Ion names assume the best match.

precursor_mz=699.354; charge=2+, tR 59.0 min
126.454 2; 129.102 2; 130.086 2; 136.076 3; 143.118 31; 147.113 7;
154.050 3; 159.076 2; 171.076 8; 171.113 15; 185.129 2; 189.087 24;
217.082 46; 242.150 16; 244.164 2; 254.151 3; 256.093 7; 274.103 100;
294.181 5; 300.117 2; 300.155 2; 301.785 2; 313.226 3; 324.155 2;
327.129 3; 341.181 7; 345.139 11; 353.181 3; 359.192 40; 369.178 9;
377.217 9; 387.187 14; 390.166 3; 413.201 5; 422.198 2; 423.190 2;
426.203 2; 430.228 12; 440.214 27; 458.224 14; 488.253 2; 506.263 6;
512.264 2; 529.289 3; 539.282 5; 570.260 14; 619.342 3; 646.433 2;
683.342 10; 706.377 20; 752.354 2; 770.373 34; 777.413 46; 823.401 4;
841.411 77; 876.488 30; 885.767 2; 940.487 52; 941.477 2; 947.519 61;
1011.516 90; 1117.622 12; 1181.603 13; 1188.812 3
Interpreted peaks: y1+ = 147.113, y2+ = 294.181, y4+ = 570.260, y5+ = 683.342, y6+ = 770.373, y7+ = 841.411, y8+ = 940.487, y9+ = 1011.516, y9++ = 506.263, b2+ = 217.082, b3+ = 274.103, b4+ = 387.187, b5+ = 458.224, y1-H2O+ = 129.102, y1-NH3+ = 130.086, y3-CH4SO+ = 377.217, y5-CH4SO+ = 619.342, y6-CH4SO+ = 706.377, y7-CH4SO+ = 777.413, y7-H2O+ = 823.401, y8-CH4SO+ = 876.488, y9-CH4SO+ = 947.519, y11-CH4SO+ = 1117.622, b3-H2O+ = 256.093, b4-H2O+ = 369.178, b5-H2O+ = 440.214, b6-H2O+ = 539.282, a2+ = 189.087, a4+ = 359.192, a5+ = 430.228, internal GI-CO = 143.118, internal AS = 159.076, internal GI = 171.113, internal IA = 185.129, internal GIA = 242.150, internal EGI = 300.155, internal LEM[+15.9949] = 390.166
First choice: SEGIAVASLEM[+15.9949]FK - almost certain, 99%
Chemical formula: C61H100N14O21S
Share of listed intensity explained: 90%
Bonds covered: 10 of 12
From protein: Uncharacterized protein (SMACR_03939, A0A8S9A350)
Protein's organism: Sordaria macrospora
Observed mass: 1396.693 Da
Stretches of unproven order: S1-E2, E10-M11

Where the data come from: This one is from Sordaria macrospora. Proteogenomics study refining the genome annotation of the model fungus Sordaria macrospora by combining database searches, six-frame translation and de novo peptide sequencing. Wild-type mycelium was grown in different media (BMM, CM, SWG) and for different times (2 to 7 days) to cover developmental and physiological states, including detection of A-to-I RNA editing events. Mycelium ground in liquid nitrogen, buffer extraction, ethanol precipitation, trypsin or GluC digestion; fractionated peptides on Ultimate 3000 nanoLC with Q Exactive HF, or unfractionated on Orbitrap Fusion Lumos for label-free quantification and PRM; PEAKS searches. Sample conditions: strain: R19027 (wild type); genotype: wild type; genome: PRJNA391581; material: mycelium; time: 7 days; medium: BMM liquid medium; method: trypsin digestion, pH 8. Cleavage enzyme: trypsin.